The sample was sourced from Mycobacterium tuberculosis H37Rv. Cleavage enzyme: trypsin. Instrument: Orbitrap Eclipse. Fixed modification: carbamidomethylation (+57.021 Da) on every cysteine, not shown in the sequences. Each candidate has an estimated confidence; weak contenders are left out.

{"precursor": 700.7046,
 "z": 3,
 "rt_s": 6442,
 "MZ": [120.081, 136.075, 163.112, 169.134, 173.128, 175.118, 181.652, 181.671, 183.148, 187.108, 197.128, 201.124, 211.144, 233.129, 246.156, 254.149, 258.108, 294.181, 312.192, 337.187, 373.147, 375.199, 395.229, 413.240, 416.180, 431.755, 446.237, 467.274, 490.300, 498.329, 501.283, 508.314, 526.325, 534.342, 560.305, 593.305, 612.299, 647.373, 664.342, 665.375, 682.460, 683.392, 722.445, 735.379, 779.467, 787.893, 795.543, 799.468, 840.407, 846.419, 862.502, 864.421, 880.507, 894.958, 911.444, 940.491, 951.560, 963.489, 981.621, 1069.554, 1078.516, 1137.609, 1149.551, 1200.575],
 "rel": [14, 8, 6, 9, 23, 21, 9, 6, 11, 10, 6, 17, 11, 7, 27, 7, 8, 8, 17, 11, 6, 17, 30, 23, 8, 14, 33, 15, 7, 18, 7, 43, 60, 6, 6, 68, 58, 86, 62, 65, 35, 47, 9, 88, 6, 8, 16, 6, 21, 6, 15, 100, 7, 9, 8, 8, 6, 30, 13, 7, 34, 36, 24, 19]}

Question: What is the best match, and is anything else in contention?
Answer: {"PLTTIPVGTAADVEAAFAEAR": "99%"}

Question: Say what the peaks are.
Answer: y1+ = 175.118; y2+ = 246.156; y3+ = 375.199; y4+ = 446.237; y5+ = 593.305; y6+ = 664.342; y7+ = 735.379; y8+ = 864.421; y9+ = 963.489; y10+ = 1078.516; y11+ = 1149.551; y16++ = 787.893; y18++ = 894.958; b2+ = 211.144; b3+ = 312.192; b4+ = 413.240; b5+ = 526.325; b7+ = 722.445; b8+ = 779.467; b9+ = 880.507; b10+ = 951.560; b12+ = 1137.609; y8-H2O+ = 846.419; b3-H2O+ = 294.181; b4-H2O+ = 395.229; b5-H2O+ = 508.314; b9-H2O+ = 862.502; a2+ = 183.148; a5+ = 498.329; int PV-CO = 169.134; int PV = 197.128; int PVG = 254.149; int AAD = 258.108; imm(F) = 120.081